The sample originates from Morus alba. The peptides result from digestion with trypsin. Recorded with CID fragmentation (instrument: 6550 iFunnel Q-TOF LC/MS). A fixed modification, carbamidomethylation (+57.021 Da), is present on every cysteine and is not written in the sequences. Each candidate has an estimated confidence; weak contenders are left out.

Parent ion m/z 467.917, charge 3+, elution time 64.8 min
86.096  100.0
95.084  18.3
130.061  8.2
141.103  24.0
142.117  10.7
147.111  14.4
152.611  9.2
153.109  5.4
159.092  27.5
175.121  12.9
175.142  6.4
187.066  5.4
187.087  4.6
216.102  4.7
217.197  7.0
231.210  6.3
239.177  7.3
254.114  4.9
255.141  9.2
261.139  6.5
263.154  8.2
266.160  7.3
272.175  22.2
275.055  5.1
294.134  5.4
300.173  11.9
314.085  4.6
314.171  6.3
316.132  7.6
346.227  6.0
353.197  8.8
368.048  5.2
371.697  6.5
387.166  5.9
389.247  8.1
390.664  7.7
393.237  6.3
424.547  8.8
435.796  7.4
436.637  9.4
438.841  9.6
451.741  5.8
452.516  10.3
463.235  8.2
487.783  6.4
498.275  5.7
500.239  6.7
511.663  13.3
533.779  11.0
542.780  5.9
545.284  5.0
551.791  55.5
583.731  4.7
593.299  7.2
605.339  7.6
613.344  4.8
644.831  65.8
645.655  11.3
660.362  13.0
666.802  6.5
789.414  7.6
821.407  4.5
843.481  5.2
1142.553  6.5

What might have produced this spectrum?
LWEALEELDRK - almost certain

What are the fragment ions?
- 147.11: y1 +K
- 660.36: y5
- 789.41: y6 +E
- 551.79: y9^2+ +EAL
- 644.83: y10^2+ +W
- 300.17: b2 +LW
- 613.34: b5 +EAL
- 542.78: y9-18^2+
- 272.18: a2
- 314.17: internal EAL
- 316.13: internal WE
- 387.17: internal WEA
- 86.10: immonium L/I
- 159.09: immonium W

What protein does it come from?
Phosphorylated carbohydrates phosphatase (L484_023339, W9SDE5, Morus notabilis), residues 257 to 267; number of other genes with the same peptide: 1.